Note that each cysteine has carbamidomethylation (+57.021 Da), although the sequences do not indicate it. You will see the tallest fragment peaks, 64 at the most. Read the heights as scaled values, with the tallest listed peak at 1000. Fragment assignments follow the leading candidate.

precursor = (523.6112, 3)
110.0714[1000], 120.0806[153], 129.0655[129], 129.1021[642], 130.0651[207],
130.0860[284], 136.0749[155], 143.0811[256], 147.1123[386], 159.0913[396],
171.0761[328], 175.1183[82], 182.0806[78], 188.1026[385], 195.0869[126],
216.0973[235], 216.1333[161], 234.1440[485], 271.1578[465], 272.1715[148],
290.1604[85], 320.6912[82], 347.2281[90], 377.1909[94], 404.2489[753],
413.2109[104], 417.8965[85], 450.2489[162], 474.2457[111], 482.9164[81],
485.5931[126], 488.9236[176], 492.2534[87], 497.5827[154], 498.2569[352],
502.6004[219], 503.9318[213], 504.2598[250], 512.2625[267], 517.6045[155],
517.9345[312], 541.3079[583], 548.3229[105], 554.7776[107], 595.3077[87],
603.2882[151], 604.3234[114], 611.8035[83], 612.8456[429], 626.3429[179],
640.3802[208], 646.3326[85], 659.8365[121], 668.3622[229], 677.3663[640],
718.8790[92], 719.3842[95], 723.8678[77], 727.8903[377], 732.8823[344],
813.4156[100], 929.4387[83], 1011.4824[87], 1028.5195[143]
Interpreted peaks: 147.1123: y1, 234.1440: y2, 347.2281: y3, 404.2489: y4, 541.3079: y5, 271.1578: y5²⁺, 640.3802: y6, 320.6912: y6²⁺, 548.3229: y9²⁺, 612.8456: y10²⁺, 677.3663: y11²⁺, 727.8903: y12²⁺, 485.5931: y12³⁺, 216.0973: b2, 929.4387: b7, 1028.5195: b8, 611.8035: b10²⁺, 129.1021: y1-H2O, 130.0860: y1-NH3, 216.1333: y2-H2O, 668.3622: y11-H2O²⁺, 718.8790: y12-H2O²⁺, 1011.4824: b8-NH3, 603.2882: b10-NH3²⁺, 188.1026: a2, 517.6045: p-H2O³⁺, 517.9345: p-NH3³⁺, 195.0869: internal HG, 110.0714: Imm-H, 159.0913: Imm-W, 719.3842: y12-H2O²⁺+i
Candidate sequences:
- NTEERLWVHGLSK, secure
Molecular formula: C69H109N21O21
Share of listed intensity explained: 64%
From protein: Semenogelin-1 (SEMG1, P04279)
Protein positions: 161-173
Protein's organism: Homo sapiens
Order not fixed by the main ion series: R5-W7

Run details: Taxon: Homo sapiens. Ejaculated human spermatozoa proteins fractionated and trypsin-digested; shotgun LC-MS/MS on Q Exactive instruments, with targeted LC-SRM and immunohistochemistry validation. Sample details: material: ejaculated spermatozoa. The data were collected using HCD fragmentation.